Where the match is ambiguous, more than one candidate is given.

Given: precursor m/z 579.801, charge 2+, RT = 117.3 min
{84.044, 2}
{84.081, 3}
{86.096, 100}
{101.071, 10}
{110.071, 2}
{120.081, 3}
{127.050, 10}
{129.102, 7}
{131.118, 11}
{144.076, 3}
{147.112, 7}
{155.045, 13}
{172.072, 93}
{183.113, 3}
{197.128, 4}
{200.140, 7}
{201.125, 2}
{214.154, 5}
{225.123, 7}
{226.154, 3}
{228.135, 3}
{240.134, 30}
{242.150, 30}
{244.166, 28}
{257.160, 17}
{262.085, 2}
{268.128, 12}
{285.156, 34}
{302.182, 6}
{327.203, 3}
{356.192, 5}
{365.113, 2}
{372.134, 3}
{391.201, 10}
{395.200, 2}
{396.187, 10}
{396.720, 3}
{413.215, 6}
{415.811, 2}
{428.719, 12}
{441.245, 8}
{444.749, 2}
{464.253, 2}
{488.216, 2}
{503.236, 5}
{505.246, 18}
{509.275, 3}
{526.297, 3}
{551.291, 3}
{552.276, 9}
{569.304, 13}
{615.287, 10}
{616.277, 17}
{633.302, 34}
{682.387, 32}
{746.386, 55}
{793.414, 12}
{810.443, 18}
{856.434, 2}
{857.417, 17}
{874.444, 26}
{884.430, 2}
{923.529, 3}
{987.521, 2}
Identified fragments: 86.096 (imm L/I), 172.072 (b2+), 746.386 (y6+), 285.156 (b3+), 633.302 (y5+), 682.387 (y6-CH4SO+), 242.150 (int(IQ)), 244.166 (y2+), 874.444 (y7+), 505.246 (y4+), 810.443 (y7-CH4SO+), 257.160 (a3+), 857.417 (y7-NH3+), 616.277 (y5-NH3+), 155.045 (b2-NH3+), 569.304 (y5-CH4SO+), 268.128 (b3-NH3+), 391.201 (y3+), 101.071 (imm Q), 396.187 (b4-NH3+), 441.245 (y4-CH4SO+), 147.112 (y1+), 200.140 (int(NI-CO)), 129.102 (y1-H2O+), 413.215 (b4+), 214.154 (int(IQ-CO)), 356.192 (int(NIQ)), 226.154 (y2-H2O+), 228.135 (int(NI)), 551.291 (y9++), 144.076 (a2+), 509.275 (b5-NH3+), 84.081 (imm K-NH3), 923.529 (y8-CH4SO+), 327.203 (y3-CH4SO+), 526.297 (b5+), 84.044 (imm Q-NH3), 488.216 (y4-NH3+), 262.085 (int(NM[+15.9949])), 987.521 (y8+), 395.200 (b4-H2O+)
Top hit: GNIQIQNM[+15.9949]PK
Est. probability: 0.99
Theoretical neutral mass: 1157.5863 Da; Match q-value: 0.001; Peptide ends: one end was not made by the enzyme

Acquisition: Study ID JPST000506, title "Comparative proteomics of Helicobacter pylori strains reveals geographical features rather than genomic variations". Recorded for this sample: organism: Helicobacter pylori. Digestion: trypsin.